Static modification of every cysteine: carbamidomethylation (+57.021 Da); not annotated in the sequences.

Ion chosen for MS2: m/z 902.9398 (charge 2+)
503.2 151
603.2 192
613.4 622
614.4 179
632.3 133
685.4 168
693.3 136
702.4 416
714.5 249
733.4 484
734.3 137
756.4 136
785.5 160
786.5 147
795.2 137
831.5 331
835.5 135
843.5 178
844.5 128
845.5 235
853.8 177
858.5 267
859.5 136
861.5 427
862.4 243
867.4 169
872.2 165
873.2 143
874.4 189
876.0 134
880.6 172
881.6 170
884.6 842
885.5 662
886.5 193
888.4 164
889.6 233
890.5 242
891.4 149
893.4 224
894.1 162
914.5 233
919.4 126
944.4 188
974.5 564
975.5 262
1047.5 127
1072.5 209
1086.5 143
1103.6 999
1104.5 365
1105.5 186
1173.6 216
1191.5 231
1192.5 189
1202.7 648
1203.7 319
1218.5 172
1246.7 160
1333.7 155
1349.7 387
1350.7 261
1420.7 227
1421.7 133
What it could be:
- PTGEAFVELQTEEAQR	0.99
Mods: none
Chemical formula: C77H121N21O29
Precursor mass error: +0.6 ppm
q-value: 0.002
Taxon: Chlamydomonas reinhardtii
Neutral mass: 1803.865 Da
Annotated peaks: 503.2 = y4+, 632.3 = y5+, 733.4 = y6+, 861.5 = y7+, 974.5 = y8+, 1103.6 = y9+, 1202.7 = y10+, 1349.7 = y11+, 1420.7 = y12+, 603.2 = b6+, 702.4 = b7+, 831.5 = b8+, 944.4 = b9+, 1072.5 = b10+, 1173.6 = b11+, 843.5 = y7-H2O+, 894.1 = precursor-H2O++, 734.3 = y6+ iso1, 862.4 = y7+ iso1, 975.5 = y8+ iso1, 1104.5 = y9+ iso1, 1203.7 = y10+ iso1, 1350.7 = y11+ iso1, 1421.7 = y12+ iso1

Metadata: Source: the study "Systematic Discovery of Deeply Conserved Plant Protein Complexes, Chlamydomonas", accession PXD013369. The sample analysed here came from Chlamydomonas reinhardtii. Proteins were digested with trypsin. Fragmentation method: CID. The fragment scans are low resolution (about ±0.5 m/z).